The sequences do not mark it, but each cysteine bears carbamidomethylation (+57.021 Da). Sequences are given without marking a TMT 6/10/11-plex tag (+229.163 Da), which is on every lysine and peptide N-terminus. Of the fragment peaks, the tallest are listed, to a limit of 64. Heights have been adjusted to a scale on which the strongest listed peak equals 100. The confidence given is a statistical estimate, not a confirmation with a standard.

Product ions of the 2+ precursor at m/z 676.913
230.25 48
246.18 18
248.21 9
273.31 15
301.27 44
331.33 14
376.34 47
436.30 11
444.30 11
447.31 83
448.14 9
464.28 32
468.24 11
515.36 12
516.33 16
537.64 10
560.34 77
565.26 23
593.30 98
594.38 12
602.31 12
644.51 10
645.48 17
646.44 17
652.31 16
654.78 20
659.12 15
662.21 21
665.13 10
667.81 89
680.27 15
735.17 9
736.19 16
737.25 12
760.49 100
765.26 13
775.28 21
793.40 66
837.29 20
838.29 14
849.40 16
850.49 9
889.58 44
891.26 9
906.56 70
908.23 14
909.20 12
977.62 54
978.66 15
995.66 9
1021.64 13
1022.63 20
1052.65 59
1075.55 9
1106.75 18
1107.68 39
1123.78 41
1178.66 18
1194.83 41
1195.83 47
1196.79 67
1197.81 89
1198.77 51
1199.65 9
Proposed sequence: AYESIIAK - 0.99
PTMs: only the fixed ones | Chemical formula: C57[13C]8H107N11[15N]2O17 | Monoisotopic mass: 1351.8117 Da | Matched intensity: 51% | Backbone bonds with an ion: 7 of 7 | Organism: Paratrimastix pyriformis | Precursor neutral mass: 1351.811 Da | Order not fixed by the main ion series: none
Peak labels:
a1	273.31
b1	301.27
y1	376.34
a2	436.30
y2	447.31
y2 isotope	448.14
b2	464.28
y3	560.34
a3	565.26
b3	593.30
b3 isotope	594.38
parent-H2O++	667.81
b4	680.27
y5	760.49
b5	793.40
y6	889.58
b6	906.56
b7	977.62
b7 isotope	978.66
y7	1052.65

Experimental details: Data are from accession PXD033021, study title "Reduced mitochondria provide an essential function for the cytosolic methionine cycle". This one is from Paratrimastix pyriformis. Sample details: material: cells; tmt channels: differential centrifugation subcellular fractions (LOPIT). Protease for the digest: trypsin. How were the spectra acquired? On Orbitrap Fusion, using CID. Fragment m/z values are accurate only to about 0.5.